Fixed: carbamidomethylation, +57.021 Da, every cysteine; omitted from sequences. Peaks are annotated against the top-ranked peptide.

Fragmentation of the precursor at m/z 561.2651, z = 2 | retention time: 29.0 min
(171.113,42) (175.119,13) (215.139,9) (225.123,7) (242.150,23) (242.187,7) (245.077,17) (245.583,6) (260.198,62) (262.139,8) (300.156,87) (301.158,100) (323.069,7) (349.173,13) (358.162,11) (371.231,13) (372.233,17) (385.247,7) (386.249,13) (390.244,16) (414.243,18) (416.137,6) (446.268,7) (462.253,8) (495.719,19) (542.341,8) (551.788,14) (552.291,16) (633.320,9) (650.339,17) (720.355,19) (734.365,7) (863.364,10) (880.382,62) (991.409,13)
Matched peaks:
262.14 → y2 +DK
349.17 → y3 +S
462.25 → y4 +L
633.32 → y6 +GN
720.36 → y7 +S
880.38 → y8 +C
242.15 → b2 +IQ
863.36 → y8-NH3
991.41 → y9-NH3
495.72 → y9-H2O(2+)
225.12 → b2-NH3
First choice: IQCSGNLSDK
Posterior probability: 0.99
Modified residues: only the fixed ones
Formula: C44H76N14O18S
Calculated monoisotopic mass: 1120.5183 Da
Precursor error: -2.3 ppm
Backbone bonds with an ion: 6 of 9
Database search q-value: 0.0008
Species: Aquifex aeolicus
Order not fixed by the main ion series: I1-Q2, G5-N6, D9-K10

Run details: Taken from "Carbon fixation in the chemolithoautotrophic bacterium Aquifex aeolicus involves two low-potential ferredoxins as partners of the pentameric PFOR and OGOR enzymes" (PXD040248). The analysed material came from Aquifex aeolicus. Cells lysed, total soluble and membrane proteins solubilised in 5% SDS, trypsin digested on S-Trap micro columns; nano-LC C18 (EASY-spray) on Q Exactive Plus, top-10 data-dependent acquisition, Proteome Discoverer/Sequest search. Conditions of this sample: strain: VF5; material: cells; medium: SME mineral medium with thiosulfate under H2/CO2; time: late exponential phase; extract: total protein extract (5% SDS), S-Trap digestion. Proteolysis was carried out with trypsin. The method of fragmentation was HCD.